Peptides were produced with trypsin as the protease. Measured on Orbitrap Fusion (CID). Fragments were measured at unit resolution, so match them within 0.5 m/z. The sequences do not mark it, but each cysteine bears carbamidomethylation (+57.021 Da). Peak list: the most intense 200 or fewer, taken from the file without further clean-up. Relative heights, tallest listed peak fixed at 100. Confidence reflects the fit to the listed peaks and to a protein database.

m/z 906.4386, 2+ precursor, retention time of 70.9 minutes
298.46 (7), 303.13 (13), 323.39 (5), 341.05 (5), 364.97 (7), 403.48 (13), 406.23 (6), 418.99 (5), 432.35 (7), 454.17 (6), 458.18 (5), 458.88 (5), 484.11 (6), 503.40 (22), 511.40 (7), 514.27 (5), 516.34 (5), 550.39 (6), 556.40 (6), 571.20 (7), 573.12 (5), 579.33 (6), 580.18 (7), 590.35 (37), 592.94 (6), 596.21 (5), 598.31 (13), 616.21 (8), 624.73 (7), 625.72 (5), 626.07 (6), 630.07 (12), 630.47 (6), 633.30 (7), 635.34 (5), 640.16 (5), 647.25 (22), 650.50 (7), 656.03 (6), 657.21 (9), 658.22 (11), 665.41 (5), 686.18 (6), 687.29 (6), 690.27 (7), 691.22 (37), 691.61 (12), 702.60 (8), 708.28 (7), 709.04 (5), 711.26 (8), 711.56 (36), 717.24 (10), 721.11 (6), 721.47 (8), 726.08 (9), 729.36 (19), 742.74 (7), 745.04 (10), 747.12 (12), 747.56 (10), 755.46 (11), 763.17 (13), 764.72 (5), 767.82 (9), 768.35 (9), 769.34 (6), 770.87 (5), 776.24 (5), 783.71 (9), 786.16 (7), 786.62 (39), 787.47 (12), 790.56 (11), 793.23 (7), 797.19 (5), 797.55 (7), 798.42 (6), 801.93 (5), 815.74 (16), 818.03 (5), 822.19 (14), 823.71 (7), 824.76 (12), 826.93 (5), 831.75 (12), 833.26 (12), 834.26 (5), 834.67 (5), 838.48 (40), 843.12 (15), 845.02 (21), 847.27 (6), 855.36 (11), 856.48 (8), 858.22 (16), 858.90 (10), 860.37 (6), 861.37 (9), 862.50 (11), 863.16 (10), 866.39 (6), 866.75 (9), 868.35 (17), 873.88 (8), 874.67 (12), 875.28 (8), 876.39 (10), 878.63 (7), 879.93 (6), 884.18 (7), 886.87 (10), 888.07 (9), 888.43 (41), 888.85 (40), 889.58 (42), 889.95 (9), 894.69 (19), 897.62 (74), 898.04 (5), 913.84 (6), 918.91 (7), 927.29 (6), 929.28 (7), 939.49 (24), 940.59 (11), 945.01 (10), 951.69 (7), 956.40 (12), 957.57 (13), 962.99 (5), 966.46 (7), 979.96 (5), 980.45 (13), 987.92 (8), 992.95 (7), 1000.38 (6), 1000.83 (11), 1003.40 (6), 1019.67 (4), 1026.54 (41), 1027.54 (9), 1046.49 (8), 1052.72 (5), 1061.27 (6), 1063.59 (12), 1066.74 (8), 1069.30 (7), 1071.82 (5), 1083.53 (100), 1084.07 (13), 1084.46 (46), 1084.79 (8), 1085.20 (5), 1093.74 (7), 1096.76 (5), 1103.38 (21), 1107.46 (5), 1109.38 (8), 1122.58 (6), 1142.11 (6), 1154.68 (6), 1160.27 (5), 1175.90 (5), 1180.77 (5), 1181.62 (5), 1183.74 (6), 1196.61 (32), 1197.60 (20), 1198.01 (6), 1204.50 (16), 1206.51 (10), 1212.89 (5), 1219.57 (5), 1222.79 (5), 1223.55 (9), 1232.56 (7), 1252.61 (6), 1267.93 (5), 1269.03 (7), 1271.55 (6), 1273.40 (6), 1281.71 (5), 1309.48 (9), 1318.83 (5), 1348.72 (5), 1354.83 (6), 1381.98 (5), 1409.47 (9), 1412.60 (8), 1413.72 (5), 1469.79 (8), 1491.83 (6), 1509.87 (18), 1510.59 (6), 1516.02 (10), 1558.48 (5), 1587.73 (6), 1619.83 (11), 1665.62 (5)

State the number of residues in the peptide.
18 residues.

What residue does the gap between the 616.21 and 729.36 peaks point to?
Gap: 113.15 | Match: leucine or isoleucine (L/I) | Residue mass: 113.08

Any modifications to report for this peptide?
No, there is none to report.

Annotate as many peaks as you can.
y2 (303.13), y3 (432.35), y4 (503.40), y5 (590.35), y6 (691.22), y7 (838.48), y8 (939.49), y9 (1026.54), y10 (1083.53), y11 (1196.61), y14 (1469.79), b7 (616.21), b8 (729.36), b16 (1509.87), b7-H2O (598.31), b8-H2O (711.56), b9-H2O (768.35), b16-H2O (1491.83), b17-H2O (1619.83), parent-H2O^2+ (897.62), y8 13C (940.59), y9 13C (1027.54), y11 13C (1197.60)

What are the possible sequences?
VAATDSALGSTFTSAEQR, probability 99%

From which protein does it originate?
cGMP-dependent protein kinase (AB1Y20_019501, A0AB34JUR0), residues 705 to 722.

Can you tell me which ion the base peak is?
The ion at m/z 1083.53 is y10, corresponding to the last 10 residues (GSTFTSAEQR), charge 1+.

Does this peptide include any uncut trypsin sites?
None.